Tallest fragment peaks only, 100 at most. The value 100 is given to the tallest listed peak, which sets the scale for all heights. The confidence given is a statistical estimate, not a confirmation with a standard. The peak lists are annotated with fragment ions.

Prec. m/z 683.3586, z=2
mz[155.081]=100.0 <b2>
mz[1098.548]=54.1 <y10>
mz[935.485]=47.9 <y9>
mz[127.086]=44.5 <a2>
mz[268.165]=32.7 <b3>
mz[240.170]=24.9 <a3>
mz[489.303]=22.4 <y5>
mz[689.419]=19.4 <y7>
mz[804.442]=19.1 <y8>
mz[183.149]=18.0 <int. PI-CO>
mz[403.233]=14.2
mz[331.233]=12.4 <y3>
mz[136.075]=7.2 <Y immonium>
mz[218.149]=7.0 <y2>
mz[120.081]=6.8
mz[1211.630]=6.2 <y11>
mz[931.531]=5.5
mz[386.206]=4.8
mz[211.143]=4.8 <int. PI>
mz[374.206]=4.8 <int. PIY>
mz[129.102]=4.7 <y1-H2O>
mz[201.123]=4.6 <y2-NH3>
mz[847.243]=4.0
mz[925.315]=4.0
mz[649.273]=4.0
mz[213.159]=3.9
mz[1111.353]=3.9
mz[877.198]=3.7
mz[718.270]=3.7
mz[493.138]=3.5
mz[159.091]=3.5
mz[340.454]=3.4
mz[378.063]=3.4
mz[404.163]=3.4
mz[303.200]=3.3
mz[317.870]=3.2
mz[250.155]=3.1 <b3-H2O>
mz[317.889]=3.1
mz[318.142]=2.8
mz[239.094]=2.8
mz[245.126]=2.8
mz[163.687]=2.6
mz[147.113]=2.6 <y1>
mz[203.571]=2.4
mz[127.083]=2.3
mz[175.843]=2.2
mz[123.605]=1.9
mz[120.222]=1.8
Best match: GPIYMDTVSALAK (99%)
Mods: none | Monoisotopic mass: 1364.7010 Da | Error: +1.2 ppm | Explained intensity: 80% | Cleavages seen: 9 of 12 | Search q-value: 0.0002 | Protein's organism: Candidatus Thiodictyon | Observed mass: 1364.703 Da | Stretches of unproven order: G1-P2, T7-V8, S9-A10

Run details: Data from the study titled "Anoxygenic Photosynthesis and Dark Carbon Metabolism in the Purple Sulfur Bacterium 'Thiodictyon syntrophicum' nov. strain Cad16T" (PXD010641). The sample was obtained from Candidatus Thiodictyon syntrophicum str. Cad16. Conditions of this sample: strain: Cad16T; genome: GCA_002813775.1; material: cells from in situ dialysis bag culture; medium: autotrophic Pfennig's medium II; setting: Lake Cadagno chemocline, in situ. Digestion enzyme: trypsin. MS2 spectra: HCD, acquired on Q Exactive.